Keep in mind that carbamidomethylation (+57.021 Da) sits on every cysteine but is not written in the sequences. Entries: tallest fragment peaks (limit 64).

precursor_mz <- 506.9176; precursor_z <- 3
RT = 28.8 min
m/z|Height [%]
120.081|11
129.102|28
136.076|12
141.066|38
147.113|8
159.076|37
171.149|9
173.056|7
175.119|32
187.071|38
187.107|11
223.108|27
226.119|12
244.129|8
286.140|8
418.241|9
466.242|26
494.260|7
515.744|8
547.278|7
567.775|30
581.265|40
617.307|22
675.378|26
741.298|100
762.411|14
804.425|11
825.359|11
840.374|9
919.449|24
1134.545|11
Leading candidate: ADVVSQDEKESGVR
Estimated probability: 99%
Modifications: none
Elemental formula: C61H103N19O26
Mass error: -0.8 ppm
Explained intensity: 46%
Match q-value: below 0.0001
Measured neutral mass: 1517.731 Da
Order not shown by the fragments: A1-D2, S5-Q6, S11-V13
Ions assigned: a(2) = 159.076, y(1) = 175.119, b(2) = 187.071, internal VS = 187.107, internal SGV-H2O = 226.119, internal SGV = 244.129, b(3) = 286.140, y(4) = 418.241, y(9)-NH3^2 = 515.744, y(5) = 547.278, y(10)^2 = 567.775, y(11)^2 = 617.307, y(6) = 675.378, y(7) = 804.425, y(8) = 919.449, y(10) = 1134.545

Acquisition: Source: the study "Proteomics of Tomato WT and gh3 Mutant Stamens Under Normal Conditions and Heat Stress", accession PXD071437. Sample origin: Solanum lycopersicum. Experimental condition: strain: Micro-Tom; material: stamens from 10 mm floral buds. Digestion protease: trypsin. Acquisition was done on Q Exactive.